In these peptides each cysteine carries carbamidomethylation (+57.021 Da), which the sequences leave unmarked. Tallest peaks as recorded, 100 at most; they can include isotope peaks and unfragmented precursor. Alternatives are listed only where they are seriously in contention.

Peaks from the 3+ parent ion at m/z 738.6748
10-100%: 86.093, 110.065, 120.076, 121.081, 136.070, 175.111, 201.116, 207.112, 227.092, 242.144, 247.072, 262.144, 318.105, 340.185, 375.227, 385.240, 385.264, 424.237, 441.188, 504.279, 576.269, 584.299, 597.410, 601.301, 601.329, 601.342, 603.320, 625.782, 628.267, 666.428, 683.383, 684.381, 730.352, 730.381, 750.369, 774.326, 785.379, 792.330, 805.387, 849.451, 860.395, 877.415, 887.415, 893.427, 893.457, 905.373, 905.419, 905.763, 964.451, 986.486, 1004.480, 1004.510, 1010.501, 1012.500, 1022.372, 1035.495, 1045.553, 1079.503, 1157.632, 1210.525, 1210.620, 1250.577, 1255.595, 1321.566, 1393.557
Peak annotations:
504.279,y4
601.329,y5
730.381,y6
893.427,y7
1079.503,y9
1210.525,y10
792.330,b7
905.419,b8
1004.480,b9
625.782,b11(2+)
1321.566,b12
584.299,y5-NH3
774.326,b7-H2O
887.415,b8-H2O
986.486,b9-H2O
877.415,a8
340.185,internal-PEI
First choice: FFDHSGTLVMDAYEPEISR - 0.99
PTMs: none
Theoretical neutral mass: 2213.0099 Da
Precursor mass error: -3.3 ppm
Intensity explained: 36%
Backbone bonds with an ion: 9 of 18
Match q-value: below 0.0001
Protein: Signal peptidase complex subunit 2 (SPCS2, Q15005)
Measured neutral mass: 2213.003 Da
Residues whose order the peaks leave open: F1-T7, E16-R19

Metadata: Sample from Homo sapiens. The sample: strain: 201B7 (induced pluripotent stem cell line); material: cells. The enzyme used for digestion was trypsin. Instrument for these spectra: TripleTOF 5600.